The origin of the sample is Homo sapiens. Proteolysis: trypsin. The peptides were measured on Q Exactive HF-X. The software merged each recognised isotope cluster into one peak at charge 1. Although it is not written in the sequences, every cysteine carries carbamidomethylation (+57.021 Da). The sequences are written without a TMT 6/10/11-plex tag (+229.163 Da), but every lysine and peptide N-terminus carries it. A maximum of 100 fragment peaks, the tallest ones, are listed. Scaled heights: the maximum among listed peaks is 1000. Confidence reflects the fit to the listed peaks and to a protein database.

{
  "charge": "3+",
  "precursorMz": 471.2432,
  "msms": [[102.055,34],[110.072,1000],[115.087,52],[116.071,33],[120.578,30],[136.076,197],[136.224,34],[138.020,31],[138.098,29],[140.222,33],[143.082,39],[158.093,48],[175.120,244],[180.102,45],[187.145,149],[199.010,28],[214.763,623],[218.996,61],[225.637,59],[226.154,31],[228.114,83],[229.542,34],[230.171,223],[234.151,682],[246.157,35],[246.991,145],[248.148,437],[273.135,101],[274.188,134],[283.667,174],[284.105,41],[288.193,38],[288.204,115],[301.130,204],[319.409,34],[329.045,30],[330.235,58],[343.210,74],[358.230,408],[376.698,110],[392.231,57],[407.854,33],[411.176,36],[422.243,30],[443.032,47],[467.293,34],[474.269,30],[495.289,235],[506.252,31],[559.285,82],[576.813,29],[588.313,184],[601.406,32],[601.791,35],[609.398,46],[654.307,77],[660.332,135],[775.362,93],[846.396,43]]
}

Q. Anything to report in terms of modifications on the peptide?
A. Modifications to report: none.

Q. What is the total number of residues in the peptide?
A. Peptide length = 11 residues.

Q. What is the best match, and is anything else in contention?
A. QHAADTSEARP
How sure: 99%

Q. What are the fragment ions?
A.
imm. E: 102.055
imm. H: 110.072
internal AA-CO: 115.087
y1: 116.071
internal AA: 143.082
y4-NH3 2+: 228.114
tag ion: 230.171
b2 2+: 248.148
b3 2+: 283.667
a1: 330.235
y3: 343.210
b1: 358.230
b5 2+: 376.698
a2: 467.293
b2: 495.289
y5: 559.285
y6: 660.332
y7: 775.362
y8: 846.396

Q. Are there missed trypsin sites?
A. Zero.